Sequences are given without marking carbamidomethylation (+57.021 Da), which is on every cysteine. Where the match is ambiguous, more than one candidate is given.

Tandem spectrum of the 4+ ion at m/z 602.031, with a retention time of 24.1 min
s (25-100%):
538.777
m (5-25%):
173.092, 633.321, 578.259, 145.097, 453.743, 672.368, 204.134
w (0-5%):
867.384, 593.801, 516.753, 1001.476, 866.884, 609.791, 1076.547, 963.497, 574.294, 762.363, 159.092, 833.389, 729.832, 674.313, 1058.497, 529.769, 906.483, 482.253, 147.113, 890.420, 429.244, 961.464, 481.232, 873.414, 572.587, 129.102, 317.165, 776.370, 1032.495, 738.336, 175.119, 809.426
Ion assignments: 173.092 (b(2)); 633.321 (y(5)); 578.259 (y(14)+++); 145.097 (a(2)); 867.384 (y(14)++ M+1); 516.753 (y(9)++); 866.884 (y(14)++); 609.791 (y(10)++); 762.363 (y(6)); 159.092 (Imm-W); 729.832 (y(12)-NH3++); 674.313 (y(11)++); 1058.497 (b(11)); 890.420 (y(7)); 961.464 (y(8)); 481.232 (y(8)++); 317.165 (y(5)++); 1032.495 (y(9)); 738.336 (y(12)++); 175.119 (y(1))
Possible sequences:
  TAVTAAGTPCQEWAAQEPHSHR (confidence 0.99)
Mods: only the fixed ones
Elemental formula: C101H153N33O34S
Calculated monoisotopic mass: 2404.0978 Da
Share of listed intensity explained: 33%
Bonds covered: 11 of 21
Species: Rattus norvegicus
Measured neutral mass: 2404.095 Da
Stretches of unproven order: T1-A2, V3-T8, P9-C10, P18-H21

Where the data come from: Species: Rattus norvegicus. Recorded for this sample: material: decellularized polycaprolactone fiber reinforced biotube. Proteins were subjected to digestion with trypsin. Which instrument and fragmentation? Orbitrap Fusion and HCD.